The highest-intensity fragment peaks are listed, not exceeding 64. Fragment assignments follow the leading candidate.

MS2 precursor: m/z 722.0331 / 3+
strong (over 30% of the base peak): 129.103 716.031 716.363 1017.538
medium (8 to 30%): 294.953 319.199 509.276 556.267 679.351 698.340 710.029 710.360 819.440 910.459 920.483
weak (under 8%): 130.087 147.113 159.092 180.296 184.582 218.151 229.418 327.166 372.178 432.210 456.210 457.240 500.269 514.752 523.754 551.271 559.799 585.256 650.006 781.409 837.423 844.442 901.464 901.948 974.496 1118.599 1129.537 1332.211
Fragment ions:
- y1-18, 129.103
- y1-17, 130.087
- y1, 147.113
- Imm-W, 159.092
- y2, 218.151
- y3, 319.199
- b3-18, 327.166
- int(EEI), 372.178
- int(KSDT), 432.210
- b4-18, 456.210
- b8-18^2+, 457.240
- y9-18^2+, 500.269
- y9^2+, 509.276
- b9-18^2+, 514.752
- b9^2+, 523.754
- y10^2+, 559.799
- b5-18, 585.256
- y17^3+, 650.006
- b6-18, 698.340
- p-18^3+, 716.031
- p-17^3+, 716.363
- y14^2+, 781.409
- y7, 819.440
- y15-17^2+, 837.423
- b7, 844.442
- y16-18^2+, 901.464
- y16-17^2+, 901.948
- y16^2+, 910.459
- y8, 920.483
- y17^2+, 974.496
- y9, 1017.538
- y10, 1118.599
- b10-18, 1129.537
Assignment: ESKEEIKSDTPTSNWLTAK
Match probability: 0.99
Alternative assignments: none
Mods: none
Molecular formula: C93H150N24O35
Theoretical neutral mass: 2163.0695 Da
Error: +3.7 ppm
Cleavages seen: 11 of 18
Neutral mass: 2163.077 Da

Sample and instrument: The origin of the sample is Homo sapiens. Digest: trypsin. The experiment used HCD for fragmentation.